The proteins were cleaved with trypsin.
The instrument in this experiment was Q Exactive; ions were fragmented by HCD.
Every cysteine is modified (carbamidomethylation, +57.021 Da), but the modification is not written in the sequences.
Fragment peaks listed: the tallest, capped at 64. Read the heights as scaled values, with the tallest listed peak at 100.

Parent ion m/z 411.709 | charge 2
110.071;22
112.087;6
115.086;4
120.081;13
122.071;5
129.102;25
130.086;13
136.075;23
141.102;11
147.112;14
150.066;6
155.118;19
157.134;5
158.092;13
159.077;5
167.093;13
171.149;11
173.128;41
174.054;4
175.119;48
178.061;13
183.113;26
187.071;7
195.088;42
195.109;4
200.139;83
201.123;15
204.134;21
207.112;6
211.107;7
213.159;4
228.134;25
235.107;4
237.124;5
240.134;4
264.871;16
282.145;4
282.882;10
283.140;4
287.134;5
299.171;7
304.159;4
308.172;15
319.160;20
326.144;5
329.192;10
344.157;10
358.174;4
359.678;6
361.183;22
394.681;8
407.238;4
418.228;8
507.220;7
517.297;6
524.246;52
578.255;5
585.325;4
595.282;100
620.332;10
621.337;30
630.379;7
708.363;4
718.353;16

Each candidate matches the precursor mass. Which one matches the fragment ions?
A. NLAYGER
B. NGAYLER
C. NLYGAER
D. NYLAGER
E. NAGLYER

A, that is, NLAYGER. The b and y ion matches total 8 for A, 3 for B, 5 for C, 4 for D and 3 for E.

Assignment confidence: 0.99
Explained peaks: 112.087 (imm R-17), 136.075 (imm Y), 158.092 (y1-17), 159.077 (internal-GE-28), 175.119 (y1), 187.071 (internal-GE), 200.139 (a2), 207.112 (internal-AY-28), 211.107 (b2-17), 228.134 (b2), 235.107 (internal-AY), 282.145 (b3-17), 287.134 (y2-17), 299.171 (b3), 304.159 (y2), 344.157 (y3-17), 361.183 (y3), 507.220 (y4-17), 524.246 (y4), 578.255 (y5-17), 595.282 (y5), 708.363 (y6)